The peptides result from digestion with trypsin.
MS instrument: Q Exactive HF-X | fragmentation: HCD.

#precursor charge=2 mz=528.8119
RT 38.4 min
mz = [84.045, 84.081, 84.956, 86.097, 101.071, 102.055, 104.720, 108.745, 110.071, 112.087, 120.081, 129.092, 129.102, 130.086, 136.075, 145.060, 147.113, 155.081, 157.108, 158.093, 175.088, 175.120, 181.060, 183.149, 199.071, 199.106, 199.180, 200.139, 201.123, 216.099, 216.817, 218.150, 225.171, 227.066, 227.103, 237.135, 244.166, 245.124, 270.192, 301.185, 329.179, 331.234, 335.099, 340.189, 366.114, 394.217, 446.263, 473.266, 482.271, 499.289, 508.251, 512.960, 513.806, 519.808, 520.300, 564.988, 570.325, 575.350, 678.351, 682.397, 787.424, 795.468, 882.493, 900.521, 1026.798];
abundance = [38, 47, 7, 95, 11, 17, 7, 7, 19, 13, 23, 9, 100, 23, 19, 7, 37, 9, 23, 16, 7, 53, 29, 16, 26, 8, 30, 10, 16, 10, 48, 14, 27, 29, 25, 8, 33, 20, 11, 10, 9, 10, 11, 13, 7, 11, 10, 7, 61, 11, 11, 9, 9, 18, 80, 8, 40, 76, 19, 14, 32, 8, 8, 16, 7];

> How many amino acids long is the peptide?
It has 9 residues.

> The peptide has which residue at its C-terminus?
Arginine (R).

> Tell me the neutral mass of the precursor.
Using (m/z − 1.00728) × 2, the mass is 1055.609 Da.

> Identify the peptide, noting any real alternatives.
RIPDSIISR
How sure: 99%

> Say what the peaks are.
y1 (175.12); y5 (575.35); y7 (787.42); y7++ (394.22); y8 (900.52); b2 (270.19); b4 (482.27); b6 (682.40); b7 (795.47); b8 (882.49); y1-H2O (157.11); y1-NH3 (158.09); y2-NH3 (245.12); precursor-H2O++ (519.81); precursor-NH3++ (520.30); L/I immonium (86.10); R-NH3 immonium (112.09)

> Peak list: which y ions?
y1, y5, y7 and y8.

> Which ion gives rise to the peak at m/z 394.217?
m/z 394.217 is identified as y7++, representing the last 7 residues (PDSIISR), charge 2+.